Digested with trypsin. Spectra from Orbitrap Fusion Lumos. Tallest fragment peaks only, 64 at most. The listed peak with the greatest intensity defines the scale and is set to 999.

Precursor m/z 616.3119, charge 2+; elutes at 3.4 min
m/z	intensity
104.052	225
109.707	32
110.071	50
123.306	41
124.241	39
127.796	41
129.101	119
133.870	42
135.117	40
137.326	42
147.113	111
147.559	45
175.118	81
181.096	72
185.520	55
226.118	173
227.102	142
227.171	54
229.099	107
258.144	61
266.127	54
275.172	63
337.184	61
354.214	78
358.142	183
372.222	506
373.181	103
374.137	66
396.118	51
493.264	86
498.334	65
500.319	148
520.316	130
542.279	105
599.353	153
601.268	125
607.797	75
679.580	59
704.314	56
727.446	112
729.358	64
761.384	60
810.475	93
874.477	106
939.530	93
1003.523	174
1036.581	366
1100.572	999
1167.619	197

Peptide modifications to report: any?
Modified: yes (oxidation on M4).

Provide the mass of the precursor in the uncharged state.
That works out to 1230.609 Da: (m/z − 1.00728) × 2.

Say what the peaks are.
147.113 = y1; 275.172 = y2; 372.222 = y3; 500.319 = y4; 727.446 = y6; 874.477 = y7; 1003.523 = y8; 1100.572 = y9; 229.099 = b2; 358.142 = b3; 129.101 = y1-H2O; 258.144 = y2-NH3; 354.214 = y3-H2O; 939.530 = y8-CH4SO; 493.264 = y8-H2O^2; 1036.581 = y9-CH4SO; 542.279 = y9-NH3^2; 607.797 = parent-NH3^2; 226.118 = internal-PQ; 227.102 = internal-PE; 374.137 = internal-PEM(ox); 729.358 = internal-PEM(ox)NIK; 104.052 = imm. M

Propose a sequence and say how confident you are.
{"MPEM(ox)NIKPQK": "99%"}